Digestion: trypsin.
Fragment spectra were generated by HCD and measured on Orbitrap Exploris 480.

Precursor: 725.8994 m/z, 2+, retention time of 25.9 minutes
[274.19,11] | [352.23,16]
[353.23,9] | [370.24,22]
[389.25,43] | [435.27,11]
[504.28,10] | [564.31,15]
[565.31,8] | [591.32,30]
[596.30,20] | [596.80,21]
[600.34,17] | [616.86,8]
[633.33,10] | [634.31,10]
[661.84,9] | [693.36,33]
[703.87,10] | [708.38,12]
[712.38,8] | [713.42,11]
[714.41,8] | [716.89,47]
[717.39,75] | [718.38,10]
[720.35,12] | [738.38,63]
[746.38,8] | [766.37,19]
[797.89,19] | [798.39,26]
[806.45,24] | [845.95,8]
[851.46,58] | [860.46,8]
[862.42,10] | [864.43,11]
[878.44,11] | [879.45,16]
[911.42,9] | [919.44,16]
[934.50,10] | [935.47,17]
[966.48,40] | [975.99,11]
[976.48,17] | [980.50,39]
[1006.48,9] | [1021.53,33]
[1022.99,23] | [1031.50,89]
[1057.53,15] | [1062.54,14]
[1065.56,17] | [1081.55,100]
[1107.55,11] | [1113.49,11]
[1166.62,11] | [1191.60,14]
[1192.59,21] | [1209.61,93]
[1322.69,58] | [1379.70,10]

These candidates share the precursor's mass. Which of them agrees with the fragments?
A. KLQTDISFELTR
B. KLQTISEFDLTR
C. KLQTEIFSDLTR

KLQTEIFSDLTR, listed as C.

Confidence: 99%
Assignments:
mz,ion
389.25,y3
504.28,y4
591.32,y5
738.38,y6
851.46,y7
980.50,y8
1081.55,y9
1209.61,y10
1322.69,y11
661.84,y11(2+)
370.24,b3
600.34,b5
713.42,b6
1062.54,b9
1191.60,y10-H2O
1192.59,y10-NH3
596.30,y10-H2O(2+)
596.80,y10-NH3(2+)
352.23,b3-H2O
716.89,precursor-H2O(2+)
717.39,precursor-NH3(2+)